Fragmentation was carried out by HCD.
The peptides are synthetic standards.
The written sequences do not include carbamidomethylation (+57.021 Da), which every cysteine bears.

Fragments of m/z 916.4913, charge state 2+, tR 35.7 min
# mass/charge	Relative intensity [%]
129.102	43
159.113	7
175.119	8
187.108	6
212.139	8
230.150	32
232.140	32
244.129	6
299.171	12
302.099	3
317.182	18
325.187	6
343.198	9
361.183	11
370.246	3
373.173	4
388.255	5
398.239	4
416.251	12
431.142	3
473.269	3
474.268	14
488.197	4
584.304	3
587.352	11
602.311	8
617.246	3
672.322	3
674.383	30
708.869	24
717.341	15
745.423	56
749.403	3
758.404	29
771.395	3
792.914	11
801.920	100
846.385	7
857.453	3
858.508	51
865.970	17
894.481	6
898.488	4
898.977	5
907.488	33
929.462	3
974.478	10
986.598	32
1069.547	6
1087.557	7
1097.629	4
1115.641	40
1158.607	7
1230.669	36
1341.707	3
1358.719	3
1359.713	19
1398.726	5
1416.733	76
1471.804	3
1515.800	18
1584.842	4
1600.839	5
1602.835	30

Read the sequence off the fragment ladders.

The precursor appears at m/z 916.4913 with charge 2+; its neutral mass is 1830.968 Da.

y series, read from the C-terminus, beginning at water plus a proton (19.018):
y1 175.119: +156.101 = R
y2 232.140: +57.021 = G
y3 361.183: +129.043 = E
y4 474.268: +113.085 = L/I
y5 587.352: +113.084 = L/I
y6 674.383: +87.031 = S
y7 745.423: +71.040 = A
y8 858.508: +113.085 = L/I
y9 986.598: +128.090 = K
y10 1115.641: +129.043 = E
y11 1230.669: +115.028 = D
y12 1359.713: +129.044 = E
y13 1416.733: +57.020 = G
y14 1515.800: +99.067 = V
y15 1602.835: +87.035 = S
What is left from the last y ion to MH+: 229.14 = possibly K + T (order not shown)

We read the b series from the N-terminus, starting from a proton (1.007):
b2 230.150: +229.143 = possibly K + T (order not shown)
b3 317.182: +87.032 = S
b4 416.251: +99.069 = V
b5 473.269: +57.018 = G
b6 602.311: +129.042 = E
b7 717.341: +115.030 = D
b8 846.385: +129.044 = E
b9 974.478: +128.093 = K
b10 1087.557: +113.079 = L/I
b11 1158.607: +71.050 = A
b13 1358.719: +200.112 = possibly L/I + S, or T + V (order not shown)
b14 1471.804: +113.085 = L/I
b15 1600.839: +129.035 = E
Between the last b ion and the whole peptide (MH+ - H2O): 213.13 = possibly G + R, or N + V (order not shown)

That gives [229.143]SVGEDEKLASLLEGR; these steps do not settle the rest. Each L may be isoleucine.

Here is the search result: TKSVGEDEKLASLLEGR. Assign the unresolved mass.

229.143 Da is TK, whose residues add up to 229.143.
Whole peptide: calculated 1830.969 Da, measured 1830.968.

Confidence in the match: 99%
Peak labels:
- 159.113: SV-CO internal
- 175.119: y1
- 187.108: SV internal
- 212.139: b2-H2O
- 230.150: b2
- 232.140: y2
- 244.129: SVG internal
- 299.171: b3-H2O
- 302.099: GED internal
- 317.182: b3
- 361.183: y3
- 373.173: DEK internal
- 388.255: a4
- 398.239: b4-H2O
- 416.251: b4
- 431.142: GEDE internal
- 473.269: b5
- 474.268: y4
- 584.304: b6-H2O
- 587.352: y5
- 602.311: b6
- 674.383: y6
- 708.869: y13(2+)
- 717.341: b7
- 745.423: y7
- 749.403: y14-H2O(2+)
- 758.404: y14(2+)
- 792.914: y15-H2O(2+)
- 801.920: y15(2+)
- 846.385: b8
- 857.453: y16-NH3(2+)
- 858.508: y8
- 865.970: y16(2+)
- 907.488: prec-H2O(2+)
- 974.478: b9
- 986.598: y9
- 1069.547: b10-H2O
- 1087.557: b10
- 1097.629: y10-H2O
- 1115.641: y10
- 1158.607: b11
- 1230.669: y11
- 1358.719: b13
- 1359.713: y12
- 1398.726: y13-H2O
- 1416.733: y13
- 1471.804: b14
- 1515.800: y14
- 1600.839: b15
- 1602.835: y15